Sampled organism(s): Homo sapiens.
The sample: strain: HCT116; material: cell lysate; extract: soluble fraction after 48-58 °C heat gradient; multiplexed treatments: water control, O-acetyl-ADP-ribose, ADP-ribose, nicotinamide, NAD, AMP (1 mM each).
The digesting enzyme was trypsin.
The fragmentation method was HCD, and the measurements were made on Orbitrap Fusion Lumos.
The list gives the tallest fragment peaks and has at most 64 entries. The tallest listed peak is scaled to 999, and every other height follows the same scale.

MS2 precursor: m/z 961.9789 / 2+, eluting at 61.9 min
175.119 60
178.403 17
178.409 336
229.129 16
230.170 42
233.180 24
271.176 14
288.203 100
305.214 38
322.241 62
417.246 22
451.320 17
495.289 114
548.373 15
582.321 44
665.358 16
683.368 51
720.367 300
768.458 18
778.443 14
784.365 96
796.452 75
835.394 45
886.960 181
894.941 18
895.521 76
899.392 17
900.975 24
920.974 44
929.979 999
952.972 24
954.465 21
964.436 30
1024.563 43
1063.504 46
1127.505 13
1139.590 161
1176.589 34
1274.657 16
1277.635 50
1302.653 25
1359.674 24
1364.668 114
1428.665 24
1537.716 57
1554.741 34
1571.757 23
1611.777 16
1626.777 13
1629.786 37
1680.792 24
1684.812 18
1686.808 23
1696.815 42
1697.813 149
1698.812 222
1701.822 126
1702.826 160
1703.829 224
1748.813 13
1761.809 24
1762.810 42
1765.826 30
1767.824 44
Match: (+304.21)-W(+3.99)STLVEDYGM(+15.99)ELR [strong]
Formula: C78[13C]7H132N18[15N]2O28S; Theoretical neutral mass: 1921.9416 Da; Error: +0.8 ppm; Share of listed intensity explained: 56%; Bonds covered: 12 of 12; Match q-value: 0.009; Protein's organism: Homo sapiens; Observed mass: 1921.943 Da
Fragment ions:
| m/z | ion |
|---|---|
| 175.119 | y1 |
| 271.176 | y2-NH3 |
| 288.203 | y2 |
| 305.214 | intact tag |
| 417.246 | y3 |
| 495.289 | b1 |
| 582.321 | b2 |
| 665.358 | b3-H2O |
| 683.368 | b3 |
| 720.367 | y6-CH4SO |
| 768.458 | a4 |
| 778.443 | b4-H2O |
| 784.365 | y6 |
| 796.452 | b4 |
| 835.394 | y7-CH4SO |
| 895.521 | b5 |
| 899.392 | y7 |
| 929.979 | prec-CH4SO^2 |
| 952.972 | prec-H2O^2 |
| 964.436 | y8-CH4SO |
| 1024.563 | b6 |
| 1063.504 | y9-CH4SO |
| 1127.505 | y9 |
| 1139.590 | b7 |
| 1176.589 | y10-CH4SO |
| 1274.657 | a8 |
| 1277.635 | y11-CH4SO |
| 1302.653 | b8 |
| 1359.674 | b9 |
| 1364.668 | y12-CH4SO |
| 1428.665 | y12 |
| 1571.757 | b11-CH4SO |